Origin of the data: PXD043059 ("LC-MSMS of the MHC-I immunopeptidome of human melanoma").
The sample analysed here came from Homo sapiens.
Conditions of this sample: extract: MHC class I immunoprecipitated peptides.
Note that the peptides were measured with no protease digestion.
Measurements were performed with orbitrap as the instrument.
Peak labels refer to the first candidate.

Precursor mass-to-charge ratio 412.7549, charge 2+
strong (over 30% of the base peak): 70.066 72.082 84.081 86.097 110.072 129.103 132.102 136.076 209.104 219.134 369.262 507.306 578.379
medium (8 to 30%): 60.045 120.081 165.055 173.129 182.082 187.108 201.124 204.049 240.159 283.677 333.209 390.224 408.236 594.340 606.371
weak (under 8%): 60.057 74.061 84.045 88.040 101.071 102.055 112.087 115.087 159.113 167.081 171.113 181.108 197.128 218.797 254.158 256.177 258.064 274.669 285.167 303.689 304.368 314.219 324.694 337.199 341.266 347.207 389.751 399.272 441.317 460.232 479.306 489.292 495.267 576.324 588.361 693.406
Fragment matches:
mz,ion
60.05,Imm-S
72.08,Imm-V
84.08,Imm-K-NH3
86.10,Imm-L/I
110.07,Imm-H
132.10,y1
159.11,internal VS-CO
171.11,internal AV
181.11,a2
187.11,internal VS
201.12,y2-H2O
209.10,b2
219.13,y2
254.16,b5 2+
303.69,b6 2+
337.20,b3
347.21,b7 2+
390.22,b4-H2O
408.24,b4
479.31,a5
489.29,b5-H2O
507.31,b5
578.38,a6
588.36,b6-H2O
606.37,b6
693.41,b7
Best candidate: HAKAVVSL 0.99
Modifications: none
Formula: C37H65N11O10
Monoisotopic mass: 823.4916 Da
Protein: Coiled-coil alpha-helical rod protein 1 (CCHCR1, Q8TD31)
Residues: 630-637
Species: Homo sapiens
Residues the ladder does not order: H1-A2